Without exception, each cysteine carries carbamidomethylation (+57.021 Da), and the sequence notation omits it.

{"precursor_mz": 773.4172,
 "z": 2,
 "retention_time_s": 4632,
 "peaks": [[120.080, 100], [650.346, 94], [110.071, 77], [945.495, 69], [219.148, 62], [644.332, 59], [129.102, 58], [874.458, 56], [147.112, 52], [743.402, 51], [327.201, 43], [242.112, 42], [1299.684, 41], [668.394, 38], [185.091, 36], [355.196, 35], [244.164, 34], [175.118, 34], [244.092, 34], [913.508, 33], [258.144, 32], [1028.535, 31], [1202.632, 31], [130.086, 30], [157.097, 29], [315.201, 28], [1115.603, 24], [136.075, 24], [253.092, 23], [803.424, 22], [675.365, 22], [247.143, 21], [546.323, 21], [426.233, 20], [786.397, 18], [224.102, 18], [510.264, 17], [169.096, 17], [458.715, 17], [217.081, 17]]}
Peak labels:
y1+ +K	147.112
y5+	546.323
y6+ +E	675.365
y7+ +Q	803.424
y8+ +A	874.458
y9+ +A	945.495
y11+ +GL	1115.603
y12+ +S	1202.632
y13+ +P	1299.684
y13++	650.346
b2+ +VF	247.143
b8+	743.402
y1-H2O+	129.102
y1-NH3+	130.086
y2-NH3+	258.144
y7-NH3+	786.397
a2+	219.148
PS-CO internal	157.097
PS internal	185.091
PSG-H2O internal	224.102
PSG internal	242.112
PSGL internal	355.196
PSGLA internal	426.233
immonium F	120.080
Proposed sequence: VFPSGLAAQEGTIQK
Estimated confidence: confident
Mass error: -0.0 ppm | Intensity explained: 65% | Protein match: Interleukin 16 (IL16, A0A671TQB0) | Protein positions: 1419-1433 | Taxon: Sparus aurata | Measured neutral mass: 1544.820 Da

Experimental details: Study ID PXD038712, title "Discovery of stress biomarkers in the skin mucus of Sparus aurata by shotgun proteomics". Taxon: Sparus aurata. The sample: material: skin mucus; treatment: hypoxia. Proteolysis was carried out with trypsin. Which instrument? Q Exactive.